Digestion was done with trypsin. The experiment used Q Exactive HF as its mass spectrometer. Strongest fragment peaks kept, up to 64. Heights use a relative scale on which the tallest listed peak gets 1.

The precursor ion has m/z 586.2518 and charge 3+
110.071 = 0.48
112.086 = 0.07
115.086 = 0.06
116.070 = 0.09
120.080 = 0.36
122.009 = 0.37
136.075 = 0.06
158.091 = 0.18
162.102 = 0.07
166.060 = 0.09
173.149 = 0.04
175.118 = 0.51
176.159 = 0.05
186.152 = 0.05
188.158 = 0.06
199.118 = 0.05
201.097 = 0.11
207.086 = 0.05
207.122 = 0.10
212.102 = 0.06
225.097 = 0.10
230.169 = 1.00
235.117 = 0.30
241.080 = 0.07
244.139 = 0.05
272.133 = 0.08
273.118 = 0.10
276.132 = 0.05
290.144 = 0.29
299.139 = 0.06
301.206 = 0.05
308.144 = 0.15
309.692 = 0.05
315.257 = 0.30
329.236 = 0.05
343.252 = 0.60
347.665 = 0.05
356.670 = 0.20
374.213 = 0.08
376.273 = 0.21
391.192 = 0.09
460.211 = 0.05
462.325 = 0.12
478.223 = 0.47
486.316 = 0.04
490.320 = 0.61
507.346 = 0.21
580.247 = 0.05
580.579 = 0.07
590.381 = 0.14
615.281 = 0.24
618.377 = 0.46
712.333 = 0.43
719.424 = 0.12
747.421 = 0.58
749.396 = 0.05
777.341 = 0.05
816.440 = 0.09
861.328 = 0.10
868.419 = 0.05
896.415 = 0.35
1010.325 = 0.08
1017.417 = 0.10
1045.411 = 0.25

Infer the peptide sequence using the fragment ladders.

Precursor (3+) at m/z 586.2518: neutral mass 1755.734 Da.

y series, C-terminal residue first, counted from water plus a proton (19.018):
y1 175.118: +156.100 = R
y2 290.144: +115.026 = D
y3 391.192: +101.048 = T
y4 478.223: +87.031 = S
y5 615.281: +137.058 = H
y6 712.333: +97.052 = P
y7 861.328: +148.995 = C(+45.99)
y8 1010.325: +148.997 = C(+45.99)
Whole peptide (MH+) minus the last y ion: 746.42 = unidentified residues

b series, read from the N-terminus, beginning at a proton (1.007):
b1 343.252: +342.245 = L/I with the terminal +229.16
b2 490.320: +147.068 = F
b3 618.377: +128.057 = Q
b4 747.421: +129.044 = E
b5 896.415: +148.994 = C(+45.99)
b6 1045.411: +148.996 = C(+45.99)

We match the spectrum to (+229.16)-LFQEC(+45.99)C(+45.99)PHSTDR, calculated mass 1755.740 Da. These steps cannot tell L from I.

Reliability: 0.99
Fragment assignments:
m/z 230.169: intact tag
m/z 490.320: b2
m/z 343.252: b1
m/z 747.421: b4
m/z 175.118: y1
m/z 110.071: imm(H)
m/z 478.223: y4
m/z 618.377: b3
m/z 712.333: y6
m/z 120.080: imm(F)
m/z 896.415: b5
m/z 315.257: a1
m/z 235.117: PH internal
m/z 290.144: y2
m/z 1045.411: b6
m/z 615.281: y5
m/z 356.670: y6(2+)
m/z 158.091: y1-NH3
m/z 308.144: y5(2+)
m/z 590.381: a3
m/z 462.325: a2
m/z 719.424: a4
m/z 207.122: PH-CO internal
m/z 1017.417: a6
m/z 861.328: y7
m/z 273.118: y2-NH3
m/z 225.097: HS internal
m/z 391.192: y3
m/z 1010.325: y8
m/z 272.133: y2-H2O
m/z 112.086: imm(R-NH3)
m/z 580.579: parent-NH3(3+)
m/z 299.139: y5-H2O(2+)
m/z 460.211: y4-H2O
m/z 276.132: FQ internal
m/z 580.247: parent-H2O(3+)
m/z 347.665: y6-H2O(2+)
m/z 868.419: a5
m/z 207.086: HS-H2O internal